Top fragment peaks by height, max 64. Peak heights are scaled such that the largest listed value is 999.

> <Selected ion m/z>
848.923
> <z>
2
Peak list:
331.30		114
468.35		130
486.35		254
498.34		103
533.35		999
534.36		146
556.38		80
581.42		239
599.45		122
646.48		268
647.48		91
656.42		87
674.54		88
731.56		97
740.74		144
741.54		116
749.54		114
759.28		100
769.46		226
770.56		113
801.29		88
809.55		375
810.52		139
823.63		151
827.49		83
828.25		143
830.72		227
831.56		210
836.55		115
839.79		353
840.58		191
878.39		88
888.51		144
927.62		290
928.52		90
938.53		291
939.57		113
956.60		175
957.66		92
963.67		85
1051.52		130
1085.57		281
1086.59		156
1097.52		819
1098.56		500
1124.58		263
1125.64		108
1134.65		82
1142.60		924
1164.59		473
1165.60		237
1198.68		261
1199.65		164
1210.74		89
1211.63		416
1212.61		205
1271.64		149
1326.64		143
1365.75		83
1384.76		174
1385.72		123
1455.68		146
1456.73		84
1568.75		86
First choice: KLEDSWEYLPGGFR
Est. probability: 99%
Chemical formula: C79H113N19O23
Calculated monoisotopic mass: 1695.8257 Da
Share of listed intensity explained: 44%
Bond coverage: 9 of 13
Measured neutral mass: 1695.831 Da
Labelled peaks:
b4-18: 468.35
b4: 486.35
y5: 533.35
y5 isotope: 534.36
b5-17: 556.38
y6: 646.48
y6 isotope: 647.48
b6: 759.28
y7: 809.55
y7 isotope: 810.52
precursor-18(2+): 839.79
b7: 888.51
y8: 938.53
y8 isotope: 939.57
b8: 1051.52
y9: 1124.58
y9 isotope: 1125.64
b9: 1164.59
b9 isotope: 1165.60
y10: 1211.63
y10 isotope: 1212.61
y11: 1326.64
y12: 1455.68
y12 isotope: 1456.73
y13: 1568.75

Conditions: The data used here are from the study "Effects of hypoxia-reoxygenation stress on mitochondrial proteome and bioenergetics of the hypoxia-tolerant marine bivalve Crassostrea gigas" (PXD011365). The sample comes from Magallana gigas. Digestion: trypsin. Fragment tolerance: 0.5 m/z.